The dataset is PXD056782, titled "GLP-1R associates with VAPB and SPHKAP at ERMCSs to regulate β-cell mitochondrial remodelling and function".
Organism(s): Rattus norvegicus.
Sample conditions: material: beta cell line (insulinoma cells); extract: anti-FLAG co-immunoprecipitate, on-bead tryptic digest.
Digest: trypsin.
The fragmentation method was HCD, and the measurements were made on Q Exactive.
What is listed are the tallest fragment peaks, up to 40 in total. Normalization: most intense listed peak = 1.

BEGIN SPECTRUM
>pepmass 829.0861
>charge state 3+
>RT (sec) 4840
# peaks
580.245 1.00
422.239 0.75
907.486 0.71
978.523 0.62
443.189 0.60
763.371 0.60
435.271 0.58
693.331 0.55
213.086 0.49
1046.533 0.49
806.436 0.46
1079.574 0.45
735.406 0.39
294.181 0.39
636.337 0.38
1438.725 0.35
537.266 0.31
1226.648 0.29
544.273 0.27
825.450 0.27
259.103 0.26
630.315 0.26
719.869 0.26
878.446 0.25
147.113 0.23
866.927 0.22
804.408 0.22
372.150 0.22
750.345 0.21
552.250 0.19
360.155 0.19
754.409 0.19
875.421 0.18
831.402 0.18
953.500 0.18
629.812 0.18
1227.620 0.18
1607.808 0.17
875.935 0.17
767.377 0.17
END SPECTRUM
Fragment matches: 147.113: y1 +K; 294.181: y2 +F; 422.239: y4 +GA; 537.266: y5 +D; 636.337: y6 +V; 735.406: y7 +V; 806.436: y8 +A; 907.486: y9 +T; 978.523: y10 +A; 1079.574: y11 +T; 1226.648: y12 +F; 1438.725: y14 +PD; 719.869: y14++; 259.103: b3 +(+43.01)-ASG; 630.315: b13++; 875.935: b18++; 831.402: b17-H2O++; 866.927: b18-H2O++; 213.086: int(PD); 360.155: int(PDF)
Peptide: (+43.01)-ASGNAHIGKPAPDFTATAVVDGAFK, weak